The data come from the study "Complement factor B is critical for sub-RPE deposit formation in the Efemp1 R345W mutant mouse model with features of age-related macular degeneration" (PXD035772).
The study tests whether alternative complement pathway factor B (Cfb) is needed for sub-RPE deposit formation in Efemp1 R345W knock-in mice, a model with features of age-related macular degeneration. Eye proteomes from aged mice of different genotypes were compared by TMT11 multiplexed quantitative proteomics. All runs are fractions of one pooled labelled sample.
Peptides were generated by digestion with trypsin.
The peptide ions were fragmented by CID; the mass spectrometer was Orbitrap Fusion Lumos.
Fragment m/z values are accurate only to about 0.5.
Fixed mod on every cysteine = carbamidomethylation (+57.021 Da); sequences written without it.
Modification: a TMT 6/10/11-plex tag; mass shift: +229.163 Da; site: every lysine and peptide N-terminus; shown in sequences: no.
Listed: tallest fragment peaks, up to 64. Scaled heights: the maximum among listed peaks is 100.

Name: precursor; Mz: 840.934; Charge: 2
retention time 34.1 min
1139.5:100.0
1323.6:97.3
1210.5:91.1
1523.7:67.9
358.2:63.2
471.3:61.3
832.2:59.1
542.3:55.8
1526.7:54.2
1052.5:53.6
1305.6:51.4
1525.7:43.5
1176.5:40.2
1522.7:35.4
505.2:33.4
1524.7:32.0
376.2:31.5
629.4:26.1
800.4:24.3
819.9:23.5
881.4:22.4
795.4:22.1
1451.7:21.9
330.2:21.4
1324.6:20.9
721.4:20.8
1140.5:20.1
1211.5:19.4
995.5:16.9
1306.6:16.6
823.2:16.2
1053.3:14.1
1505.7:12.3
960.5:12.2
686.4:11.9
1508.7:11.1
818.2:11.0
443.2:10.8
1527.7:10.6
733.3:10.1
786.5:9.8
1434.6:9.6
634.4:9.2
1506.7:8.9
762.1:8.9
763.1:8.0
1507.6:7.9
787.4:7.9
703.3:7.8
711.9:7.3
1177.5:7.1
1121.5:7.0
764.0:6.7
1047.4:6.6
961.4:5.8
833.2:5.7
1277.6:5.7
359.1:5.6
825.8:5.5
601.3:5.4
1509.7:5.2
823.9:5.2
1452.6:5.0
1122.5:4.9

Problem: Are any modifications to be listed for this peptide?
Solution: No, there is none to report.

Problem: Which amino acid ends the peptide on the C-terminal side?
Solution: Lysine (K)

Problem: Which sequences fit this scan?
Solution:
#1 QLASGNCSEEK	firm

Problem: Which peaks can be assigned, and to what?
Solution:
330.2	a1
358.2	b1
376.2	y1
443.2	a2
471.3	b2
505.2	y2
542.3	b3
601.3	a4
629.4	b4
634.4	y3
686.4	b5
703.3	y4-18
721.4	y4
800.4	b6
832.2	parent-18^2
881.4	y5
960.5	b7
961.4	b7 M+1
995.5	y6
1047.4	b8
1052.5	y7
1053.3	y7 M+1
1121.5	y8-18
1139.5	y8
1140.5	y8 M+1
1176.5	b9
1177.5	b9 M+1
1210.5	y9
1211.5	y9 M+1
1277.6	a10
1305.6	b10
1323.6	y10
1324.6	y10 M+1

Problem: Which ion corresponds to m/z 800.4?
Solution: The ion b6 accounts for m/z 800.4: the first 6 residues (QLASGN), charge 1+.

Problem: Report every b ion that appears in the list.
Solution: b1, b2, b3, b4, b5, b6, b7, b8, b9 and b10.

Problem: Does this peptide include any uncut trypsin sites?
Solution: Count: 0.

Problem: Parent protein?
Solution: RING finger protein 214 (Rnf214, Q8BFU3), residues 143 to 153.